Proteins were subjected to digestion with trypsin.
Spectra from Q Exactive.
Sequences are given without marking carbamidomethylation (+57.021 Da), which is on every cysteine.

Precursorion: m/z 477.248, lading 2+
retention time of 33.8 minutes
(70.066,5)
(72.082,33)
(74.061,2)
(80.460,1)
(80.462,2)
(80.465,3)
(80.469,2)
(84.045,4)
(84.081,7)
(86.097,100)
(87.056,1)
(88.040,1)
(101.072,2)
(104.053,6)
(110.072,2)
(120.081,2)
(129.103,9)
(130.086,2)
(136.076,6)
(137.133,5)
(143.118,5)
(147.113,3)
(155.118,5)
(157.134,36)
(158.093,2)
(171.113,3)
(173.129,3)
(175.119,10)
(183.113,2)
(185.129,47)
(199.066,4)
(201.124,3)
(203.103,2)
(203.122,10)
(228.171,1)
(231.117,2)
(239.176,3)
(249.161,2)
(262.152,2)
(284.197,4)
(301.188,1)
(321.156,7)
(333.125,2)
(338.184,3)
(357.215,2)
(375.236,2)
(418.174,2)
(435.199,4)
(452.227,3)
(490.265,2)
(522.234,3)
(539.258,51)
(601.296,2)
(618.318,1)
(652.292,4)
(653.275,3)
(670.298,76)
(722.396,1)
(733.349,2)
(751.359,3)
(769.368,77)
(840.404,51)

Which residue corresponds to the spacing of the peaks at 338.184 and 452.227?
Observed 114.043, residue mass 114.043, matched to asparagine (N).

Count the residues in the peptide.
8 amino acid residues.

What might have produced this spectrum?
- IAVMSNYR (secure, 99%)

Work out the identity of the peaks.
175.12 (y1); 338.18 (y2); 452.23 (y3); 539.26 (y4); 670.30 (y5); 769.37 (y6); 840.40 (y7); 185.13 (b2); 284.20 (b3); 158.09 (y1-NH3); 321.16 (y2-NH3); 435.20 (y3-NH3); 522.23 (y4-NH3); 652.29 (y5-H2O); 653.28 (y5-NH3); 751.36 (y6-H2O); 157.13 (a2); 143.12 (int(AV-CO)); 171.11 (int(AV)); 203.12 (int(VM-CO)); 231.12 (int(VM)); 333.13 (int(MSN)); 72.08 (V immonium); 86.10 (L/I immonium); 87.06 (N immonium); 104.05 (M immonium); 136.08 (Y immonium)
Probable co-eluting peptide: LKDIVQDQDLSR (3+), giving 262.15 (y2); 357.22 (b3); 375.24 (y3); 490.27 (y4); 618.32 (y5); 733.35 (y6)